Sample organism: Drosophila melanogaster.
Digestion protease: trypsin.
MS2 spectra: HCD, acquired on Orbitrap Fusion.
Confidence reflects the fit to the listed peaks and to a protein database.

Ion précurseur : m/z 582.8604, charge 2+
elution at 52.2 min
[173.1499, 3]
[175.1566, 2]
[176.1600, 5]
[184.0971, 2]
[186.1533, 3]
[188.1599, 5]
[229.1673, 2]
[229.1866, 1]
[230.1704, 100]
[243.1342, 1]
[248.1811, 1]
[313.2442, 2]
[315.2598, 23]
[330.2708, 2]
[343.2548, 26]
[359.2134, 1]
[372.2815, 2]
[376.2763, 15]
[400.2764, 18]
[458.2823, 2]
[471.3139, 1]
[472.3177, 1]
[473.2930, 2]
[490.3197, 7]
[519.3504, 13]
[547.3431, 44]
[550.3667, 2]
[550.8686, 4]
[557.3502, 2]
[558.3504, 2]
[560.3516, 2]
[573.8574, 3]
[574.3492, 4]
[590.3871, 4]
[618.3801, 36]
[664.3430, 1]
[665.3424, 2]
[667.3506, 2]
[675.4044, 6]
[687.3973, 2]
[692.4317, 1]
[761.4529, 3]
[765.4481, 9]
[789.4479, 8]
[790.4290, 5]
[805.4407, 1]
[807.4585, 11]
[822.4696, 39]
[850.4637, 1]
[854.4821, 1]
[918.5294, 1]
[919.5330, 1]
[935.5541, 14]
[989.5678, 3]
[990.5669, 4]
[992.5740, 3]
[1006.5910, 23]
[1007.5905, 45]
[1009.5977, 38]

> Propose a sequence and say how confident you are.
(tmt)-LGFAGNK(tmt) 0.99

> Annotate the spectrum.
376.2763: y1
490.3197: y2
765.4481: y5
822.4696: y6
343.2548: b1
400.2764: b2
547.3431: b3
618.3801: b4
675.4044: b5
789.4479: b6
473.2930: y2-17
805.4407: y6-17
315.2598: a1
372.2815: a2
519.3504: a3
590.3871: a4
761.4529: a6
573.8574: prec-18^2
574.3492: prec-17^2
230.1704: whole tag

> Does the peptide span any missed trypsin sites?
Missed sites: 0.